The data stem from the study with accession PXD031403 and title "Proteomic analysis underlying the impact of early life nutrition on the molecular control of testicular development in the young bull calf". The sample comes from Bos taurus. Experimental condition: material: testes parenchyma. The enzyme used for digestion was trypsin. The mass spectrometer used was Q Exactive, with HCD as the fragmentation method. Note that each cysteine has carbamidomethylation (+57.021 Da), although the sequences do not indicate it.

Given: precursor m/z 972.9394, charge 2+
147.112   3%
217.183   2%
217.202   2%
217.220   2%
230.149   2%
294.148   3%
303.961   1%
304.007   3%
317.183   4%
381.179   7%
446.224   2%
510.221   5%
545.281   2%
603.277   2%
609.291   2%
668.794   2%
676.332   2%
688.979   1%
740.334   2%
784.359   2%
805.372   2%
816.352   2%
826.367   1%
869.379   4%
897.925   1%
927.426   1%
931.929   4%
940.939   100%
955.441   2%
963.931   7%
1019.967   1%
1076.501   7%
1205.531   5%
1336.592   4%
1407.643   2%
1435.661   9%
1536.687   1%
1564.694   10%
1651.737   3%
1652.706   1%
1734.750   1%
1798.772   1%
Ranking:
1. LAEQAERYDEMVESM[Oxidation]K 99%
Formula: C80H129N21O31S2
Explained intensity: 87%
From protein: 14-3-3 protein epsilon (YWHAE, P62261)
Protein positions: 13-28
Neutral mass: 1943.864 Da
Ions assigned: 147.112 (y1); 230.149 (y2-64); 294.148 (y2); 317.183 (y3-64); 381.179 (y3); 446.224 (y4-64); 510.221 (y4); 603.277 (b10^2); 609.291 (y5); 668.794 (b11^2); 676.332 (y6-64); 740.334 (y6); 784.359 (y13-64^2); 805.372 (y7-64); 816.352 (y13^2); 826.367 (b14^2); 869.379 (y7); 940.939 (precursor-64^2); 963.931 (precursor-18^2); 1076.501 (b9); 1205.531 (b10); 1336.592 (b11); 1435.661 (b12); 1564.694 (b13); 1651.737 (b14); 1798.772 (b15)